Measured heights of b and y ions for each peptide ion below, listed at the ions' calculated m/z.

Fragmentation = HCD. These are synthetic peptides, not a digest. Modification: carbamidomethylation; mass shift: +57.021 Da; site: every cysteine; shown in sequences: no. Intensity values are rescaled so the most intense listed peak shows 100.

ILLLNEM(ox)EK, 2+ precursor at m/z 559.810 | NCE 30
    147.1128; 2 (y1)
    227.1754; 82 (b2)
    276.1554; 2 (y2)
    340.2595; 16 (b3)
    390.1838; 1 (y6++)
    423.1908; 7 (y3)
    446.7259; 4 (y7++)
    503.2679; 4 (y8++)
    552.2334; 7 (y4)
    666.2763; 41 (y5)
    779.3604; 56 (y6)
    892.4445; 100 (y7)
    1005.5285; 20 (y8)

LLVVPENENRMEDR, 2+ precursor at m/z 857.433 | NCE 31
    175.1190; 96 (y1)
    227.1754; 100 (b2)
    290.1459; 59 (y2)
    326.2438; 98 (b3)
    425.3122; 9 (b4)
    532.2329; 30 (y8++)
    550.2289; 11 (y4)
    645.2806; 67 (y10++)
    694.8148; 26 (y11++)
    744.3490; 27 (y12++)
    800.8911; 9 (y13++)
    820.3730; 11 (y6)
    1164.6372; 6 (b10)
    1289.5538; 29 (y10)
    1424.7202; 32 (b12)
    1539.7472; 58 (b13)

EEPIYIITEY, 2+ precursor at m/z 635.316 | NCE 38
    182.0812; 100 (y1)
    259.0925; 26 (b2)
    356.1452; 13 (b3)
    412.1714; 9 (y3)
    469.2293; 12 (b4)
    632.2926; 24 (b5)
    745.3767; 20 (b6)

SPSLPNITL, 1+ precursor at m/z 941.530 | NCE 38
    132.1019; 2 (y1)
    185.0921; 95 (b2)
    233.1496; 27 (y2)
    272.1241; 100 (b3)
    346.2336; 4 (y3)
    385.2082; 21 (b4)
    460.2766; 2 (y4)
    482.2609; 3 (b5)
    557.3293; 25 (y5)
    596.3038; 8 (b6)
    709.3879; 2 (b7)

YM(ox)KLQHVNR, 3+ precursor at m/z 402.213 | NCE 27
    175.1190; 25 (y1)
    263.1483; 21 (y4++)
    289.1619; 23 (y2)
    311.1060; 7 (b2)
    327.1775; 4 (y5++)
    383.7196; 17 (y6++)
    388.2303; 42 (y3)
    409.2049; 7 (b6++)
    447.7670; 100 (y7++)
    458.7391; 4 (b7++)
    521.2847; 52 (y8++)
    525.2892; 39 (y4)
    653.3478; 32 (y5)
    766.4318; 22 (y6)

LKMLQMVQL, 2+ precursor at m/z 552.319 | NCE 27
    132.1019; 57 (y1)
    242.1863; 9 (b2)
    260.1605; 44 (y2)
    359.2289; 13 (y3)
    422.7428; 18 (b7++)
    486.3109; 16 (b4)
    486.7721; 17 (b8++)
    614.3694; 17 (b5)
    745.4099; 38 (b6)
    844.4783; 100 (b7)
    972.5369; 30 (b8)